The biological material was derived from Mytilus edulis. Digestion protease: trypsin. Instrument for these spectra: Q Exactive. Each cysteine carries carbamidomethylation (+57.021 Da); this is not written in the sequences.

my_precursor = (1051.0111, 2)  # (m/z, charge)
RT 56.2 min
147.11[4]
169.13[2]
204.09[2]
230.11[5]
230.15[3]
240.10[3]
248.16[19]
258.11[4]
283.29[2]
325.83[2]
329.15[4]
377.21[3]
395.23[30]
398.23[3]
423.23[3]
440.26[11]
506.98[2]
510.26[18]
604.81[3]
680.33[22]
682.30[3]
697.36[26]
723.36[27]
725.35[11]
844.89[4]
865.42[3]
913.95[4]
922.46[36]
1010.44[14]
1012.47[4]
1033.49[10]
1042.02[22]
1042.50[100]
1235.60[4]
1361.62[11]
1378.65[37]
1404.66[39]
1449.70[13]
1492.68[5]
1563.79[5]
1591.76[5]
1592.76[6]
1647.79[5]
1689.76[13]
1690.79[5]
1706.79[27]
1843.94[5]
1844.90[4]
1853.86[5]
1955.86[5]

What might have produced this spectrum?
1) QEPVSRPPPTSSN[+0.9840]GGVDFTK (secure, 99%)

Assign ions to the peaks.
ion	m/z
y1 +K	147.11
y2 +T	248.16
y3 +F	395.23
y4 +D	510.26
y7 +GGV	723.36
y14	1404.66
y16 +SR	1647.79
y18++ +PV	922.46
b2 +QE	258.11
b6	697.36
b13	1378.65
b16 +GGV	1591.76
b17 +D	1706.79
b18 +F	1853.86
y2-H2O	230.15
y3-H2O	377.21
y17-NH3++	865.42
y18-NH3++	913.95
b2-H2O	240.10
b6-NH3	680.33
b13-NH3	1361.62
b17-NH3	1689.76
b17-H2O++	844.89
a2	230.11
prec-H2O++	1042.02
prec-NH3++	1042.50
internal-N[+0.9840]GGV	329.15
internal-PVSR	440.26
b16 isotope	1592.76